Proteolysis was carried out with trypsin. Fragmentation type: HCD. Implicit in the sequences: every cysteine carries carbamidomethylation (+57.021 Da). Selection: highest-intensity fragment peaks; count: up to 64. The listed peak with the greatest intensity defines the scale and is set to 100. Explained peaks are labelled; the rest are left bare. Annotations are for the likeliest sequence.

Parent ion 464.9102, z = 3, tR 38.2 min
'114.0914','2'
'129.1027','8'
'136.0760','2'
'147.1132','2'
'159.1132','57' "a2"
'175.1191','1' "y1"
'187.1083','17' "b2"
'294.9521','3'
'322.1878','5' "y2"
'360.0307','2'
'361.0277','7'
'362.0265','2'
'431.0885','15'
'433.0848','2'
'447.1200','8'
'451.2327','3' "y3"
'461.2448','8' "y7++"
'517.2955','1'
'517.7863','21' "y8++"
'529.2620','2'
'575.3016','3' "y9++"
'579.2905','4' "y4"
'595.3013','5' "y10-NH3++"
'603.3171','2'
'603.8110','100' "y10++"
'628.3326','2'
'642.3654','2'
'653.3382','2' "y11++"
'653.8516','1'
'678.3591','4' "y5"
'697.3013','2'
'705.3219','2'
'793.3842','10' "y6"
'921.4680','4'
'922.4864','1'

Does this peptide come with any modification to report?
Yes. To report: deamidation on N4.

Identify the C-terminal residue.
R = arginine.

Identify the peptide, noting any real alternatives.
SVGN[+0.9840]IKDVQEFR
Confidence in the match: firm, 99%

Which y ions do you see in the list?
y1, y2, y3, y4, y5, y6, y7, y8, y9, y10 and y11.

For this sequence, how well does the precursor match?
Theoretical m/z = 464.9088, thus error = +3.1 ppm.

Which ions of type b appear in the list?
b2.

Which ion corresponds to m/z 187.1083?
m/z 187.1083 is due to b2, that is, the first 2 residues (SV), charge 1+.